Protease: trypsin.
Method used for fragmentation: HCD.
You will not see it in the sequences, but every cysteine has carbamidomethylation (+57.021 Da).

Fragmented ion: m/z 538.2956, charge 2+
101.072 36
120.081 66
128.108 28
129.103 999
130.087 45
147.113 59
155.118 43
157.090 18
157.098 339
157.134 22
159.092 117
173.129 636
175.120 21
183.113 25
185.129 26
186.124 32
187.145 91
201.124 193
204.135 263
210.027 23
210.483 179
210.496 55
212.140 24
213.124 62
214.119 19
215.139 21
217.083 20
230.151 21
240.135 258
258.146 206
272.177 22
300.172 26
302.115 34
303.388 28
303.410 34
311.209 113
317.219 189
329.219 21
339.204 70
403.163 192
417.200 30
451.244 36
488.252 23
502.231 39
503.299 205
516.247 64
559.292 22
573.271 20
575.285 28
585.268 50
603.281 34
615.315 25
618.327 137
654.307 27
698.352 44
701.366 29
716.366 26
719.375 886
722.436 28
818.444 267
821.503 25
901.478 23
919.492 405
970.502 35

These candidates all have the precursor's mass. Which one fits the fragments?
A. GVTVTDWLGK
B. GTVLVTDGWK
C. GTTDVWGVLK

A.

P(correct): 0.99
Fragment assignments: 129.103: a2; 719.375: y6; 173.129: int. VT-CO; 919.492: y8; 157.098: b2; 818.444: y7; 204.135: y2; 240.135: b3-H2O; 258.146: b3; 503.299: y4; 201.124: int. VT; 403.163: int. TDW; 317.219: y3; 618.327: y5; 159.092: imm. W; 339.204: b4-H2O; 516.247: int. TDWL; 147.113: y1; 130.087: y1-NH3; 502.231: int. VTDW; 451.244: y8-H2O²⁺; 302.115: int. DW; 186.124: y2-H2O; 417.200: int. TVTD; 701.366: y6-H2O; 300.172: int. WL; 183.113: int. VT-H2O; 901.478: y8-H2O; 272.177: int. WL-CO; 230.151: a3; 217.083: int. TD